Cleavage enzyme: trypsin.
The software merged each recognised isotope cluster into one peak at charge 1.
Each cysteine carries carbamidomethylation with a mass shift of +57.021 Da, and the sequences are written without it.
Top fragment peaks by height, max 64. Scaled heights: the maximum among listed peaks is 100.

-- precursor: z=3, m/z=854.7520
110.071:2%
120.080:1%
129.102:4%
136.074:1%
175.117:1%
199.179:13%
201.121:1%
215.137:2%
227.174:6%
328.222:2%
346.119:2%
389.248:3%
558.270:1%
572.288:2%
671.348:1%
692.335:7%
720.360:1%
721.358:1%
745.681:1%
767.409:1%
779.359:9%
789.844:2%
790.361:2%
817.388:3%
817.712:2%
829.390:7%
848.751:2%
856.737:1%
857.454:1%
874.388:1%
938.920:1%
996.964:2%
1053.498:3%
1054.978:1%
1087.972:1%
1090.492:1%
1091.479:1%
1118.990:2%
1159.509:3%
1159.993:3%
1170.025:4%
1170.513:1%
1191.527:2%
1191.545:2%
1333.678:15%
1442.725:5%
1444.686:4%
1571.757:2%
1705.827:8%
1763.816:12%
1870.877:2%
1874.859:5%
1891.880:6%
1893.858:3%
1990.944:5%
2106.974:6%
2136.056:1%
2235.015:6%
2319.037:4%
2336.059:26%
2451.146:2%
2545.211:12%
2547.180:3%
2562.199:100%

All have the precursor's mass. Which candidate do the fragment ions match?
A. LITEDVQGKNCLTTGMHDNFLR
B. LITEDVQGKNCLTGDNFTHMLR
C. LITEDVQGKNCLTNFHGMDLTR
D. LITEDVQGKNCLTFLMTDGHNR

C, peptide LITEDVQGKNCLTNFHGMDLTR. Ion types: b and y; matched: 13 for A, 13 for B, 17 for C and 13 for D.

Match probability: 99%
Ion assignments: H immonium = 110.071; F immonium = 120.080; y1 = 175.117; a2 = 199.179; b2 = 227.174; b3 = 328.222; int. TED = 346.119; y3 = 389.248; b5 = 572.288; b6 = 671.348; y6 = 692.335; y20^3 = 779.359; y13^2 = 789.844; y7 = 829.390; parent-H2O^3 = 848.751; y18^2 = 1053.498; y9 = 1090.492; y10 = 1191.545; y15 = 1763.816; b16 = 1870.877; y16-NH3 = 1874.859; y16 = 1891.880; y17 = 1990.944; y19 = 2235.015; y20-NH3 = 2319.037; y20 = 2336.059